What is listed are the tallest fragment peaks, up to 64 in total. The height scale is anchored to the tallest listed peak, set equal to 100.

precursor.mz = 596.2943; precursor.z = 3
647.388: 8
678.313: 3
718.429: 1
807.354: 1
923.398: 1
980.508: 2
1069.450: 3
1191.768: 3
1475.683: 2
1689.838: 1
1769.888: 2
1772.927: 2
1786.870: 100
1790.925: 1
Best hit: PK[hydroxyisobutyryl]VVHAFDMEDLGDK (low, 40%)
Precursor neutral mass: 1785.861 Da
Ions assigned: 807.354 = y7 | 1069.450 = y9 | 1475.683 = y13 | 1689.838 = y14 | 647.388 = b5 | 718.429 = b6 | 980.508 = b8 | 678.313 = b11++ | 1786.870 = p

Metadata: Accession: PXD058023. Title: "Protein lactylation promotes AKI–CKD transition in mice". Species of origin: Mus musculus. Sample details: material: kidney. The peptides come from proteins digested with trypsin. Data were collected on timsTOF Pro. Fragment peaks have been charge-reduced to 1+ wherever their charge could be determined.